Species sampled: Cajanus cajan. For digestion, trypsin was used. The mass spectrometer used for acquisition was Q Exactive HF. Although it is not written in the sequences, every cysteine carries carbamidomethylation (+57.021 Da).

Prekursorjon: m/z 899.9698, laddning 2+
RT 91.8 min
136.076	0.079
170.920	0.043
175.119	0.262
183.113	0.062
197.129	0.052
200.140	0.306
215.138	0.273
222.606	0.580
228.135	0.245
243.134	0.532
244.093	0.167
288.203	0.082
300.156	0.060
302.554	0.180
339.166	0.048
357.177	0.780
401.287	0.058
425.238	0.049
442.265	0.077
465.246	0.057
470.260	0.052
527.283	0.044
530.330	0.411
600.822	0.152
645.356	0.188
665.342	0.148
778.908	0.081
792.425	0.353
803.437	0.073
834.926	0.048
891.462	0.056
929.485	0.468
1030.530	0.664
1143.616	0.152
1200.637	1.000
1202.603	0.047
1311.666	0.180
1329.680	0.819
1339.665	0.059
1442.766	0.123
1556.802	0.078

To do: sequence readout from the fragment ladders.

Precursor m/z 899.9698 at 2+ works out to 1797.925 Da neutral mass.

The y ladder begins at 19.018 (water plus a proton) and is read from the C-terminus:
y1 175.119: +156.101 = R
y2 288.203: +113.084 = L/I
y3 401.287: +113.084 = L/I
y4 530.330: +129.043 = E
y5 645.356: +115.026 = D
y6 792.425: +147.069 = F
y7 929.485: +137.060 = H
y8 1030.530: +101.045 = T
y9 1143.616: +113.086 = L/I
y10 1200.637: +57.021 = G
y11 1329.680: +129.043 = E
y12 1442.766: +113.086 = L/I
y13 1556.802: +114.036 = N
Going from the last y ion to the whole peptide (MH+): 242.13 = possibly E + L/I, or K + N (order not shown)

b series from the N-terminal end, starting value H+ (1.007):
b2 243.134: +242.127 = possibly E + L/I, or K + N (order not shown)
b3 357.177: +114.043 = N
b4 470.260: +113.083 = L/I

What the steps support is [242.127]NLEGLTHFDELLR; they leave the rest open. Each L may be isoleucine.

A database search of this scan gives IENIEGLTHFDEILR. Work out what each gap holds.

- IE: calculated 242.127, observed 242.127
The peptide's calculated mass is 1797.926 Da.

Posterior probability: 99%
Ions assigned: 175.119 y1, 200.140 NI-CO internal, 215.138 a2, 228.135 NI internal, 243.134 b2, 244.093 EN internal, 288.203 y2, 300.156 IEG internal, 339.166 b3-H2O, 357.177 b3, 401.287 y3, 442.265 a4, 465.246 y7++, 470.260 b4, 530.330 y4, 600.822 y10++, 645.356 y5, 665.342 y11++, 778.908 y13++, 792.425 y6, 891.462 p-NH3++, 929.485 y7, 1030.530 y8, 1143.616 y9, 1200.637 y10, 1311.666 y11-H2O, 1329.680 y11, 1442.766 y12, 1556.802 y13